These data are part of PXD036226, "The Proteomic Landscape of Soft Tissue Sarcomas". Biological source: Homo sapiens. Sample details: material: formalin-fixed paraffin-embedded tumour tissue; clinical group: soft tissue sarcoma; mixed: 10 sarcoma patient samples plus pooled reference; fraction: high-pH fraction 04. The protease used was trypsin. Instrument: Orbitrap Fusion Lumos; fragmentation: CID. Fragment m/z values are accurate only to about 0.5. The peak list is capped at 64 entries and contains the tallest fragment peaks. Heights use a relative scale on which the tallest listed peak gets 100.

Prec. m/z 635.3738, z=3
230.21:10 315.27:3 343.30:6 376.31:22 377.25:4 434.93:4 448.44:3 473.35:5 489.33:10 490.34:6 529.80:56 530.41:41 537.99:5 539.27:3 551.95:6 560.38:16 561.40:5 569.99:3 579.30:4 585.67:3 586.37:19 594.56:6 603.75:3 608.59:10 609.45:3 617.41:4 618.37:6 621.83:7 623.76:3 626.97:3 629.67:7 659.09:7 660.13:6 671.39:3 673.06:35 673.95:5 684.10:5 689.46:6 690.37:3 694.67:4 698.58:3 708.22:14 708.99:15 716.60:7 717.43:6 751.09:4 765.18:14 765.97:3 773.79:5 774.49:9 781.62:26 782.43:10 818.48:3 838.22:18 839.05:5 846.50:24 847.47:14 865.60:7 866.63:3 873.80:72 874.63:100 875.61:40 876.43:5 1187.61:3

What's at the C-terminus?
K, that is, lysine.

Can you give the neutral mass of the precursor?
1903.100 Da, from (m/z − 1.00728) × 3.

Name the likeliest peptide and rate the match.
1. (+229.16)-C(+57.02)VEDLQTIQVIK(+229.16)	probable

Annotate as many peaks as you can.
y1+ (376.31), y1+ iso1 (377.25), b2+ or y2+ (489.33), y7++ (529.80), b3+ (618.37), b9++ (659.09), y4-H2O+ (698.58), b10++ or y10++ (708.22), y4+ (716.60), b11++ (765.18), a5+ (818.48), b5+ (846.50), b5+ iso1 (847.47)

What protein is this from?
Opsin-3 (OPN3, Q9H1Y3), residues 234 to 245.

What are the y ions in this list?
y1, y4 and y7.